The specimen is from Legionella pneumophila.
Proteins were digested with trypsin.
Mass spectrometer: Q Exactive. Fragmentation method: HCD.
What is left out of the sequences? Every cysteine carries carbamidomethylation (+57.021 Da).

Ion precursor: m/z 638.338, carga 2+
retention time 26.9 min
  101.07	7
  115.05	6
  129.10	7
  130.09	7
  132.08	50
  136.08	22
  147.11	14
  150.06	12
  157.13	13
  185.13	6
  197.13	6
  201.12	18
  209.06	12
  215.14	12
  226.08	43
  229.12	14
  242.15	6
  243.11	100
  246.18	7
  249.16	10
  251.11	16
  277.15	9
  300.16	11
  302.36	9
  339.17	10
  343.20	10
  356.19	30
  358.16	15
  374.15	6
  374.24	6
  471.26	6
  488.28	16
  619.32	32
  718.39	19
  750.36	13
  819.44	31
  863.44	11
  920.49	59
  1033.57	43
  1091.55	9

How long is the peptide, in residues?
Number of residues: 11.

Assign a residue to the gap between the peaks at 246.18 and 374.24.
Difference 128.06, in line with glutamine (Q) (residue mass 128.06).

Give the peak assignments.
ion	m/z
y1	147.11
y2	246.18
y3	374.24
y4	488.28
y5	619.32
y6	718.39
y7	819.44
y8	920.49
y9	1033.57
b2	243.11
b3	356.19
y1-H2O	129.10
y1-NH3	130.09
y4-NH3	471.26
b2-NH3	226.08
b3-NH3	339.17
int LT-H2O	197.13
int TV	201.12
int LT	215.14
int QL	242.15
int QLT	343.20
int MNQ	374.15
immonium Q	101.07

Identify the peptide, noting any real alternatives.
1) NQLTTVMNQVK - firm

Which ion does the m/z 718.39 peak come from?
The identity of the m/z 718.39 peak is y6: the last 6 residues (VMNQVK), charge 1+.

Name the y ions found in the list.
y1, y2, y3, y4, y5, y6, y7, y8 and y9.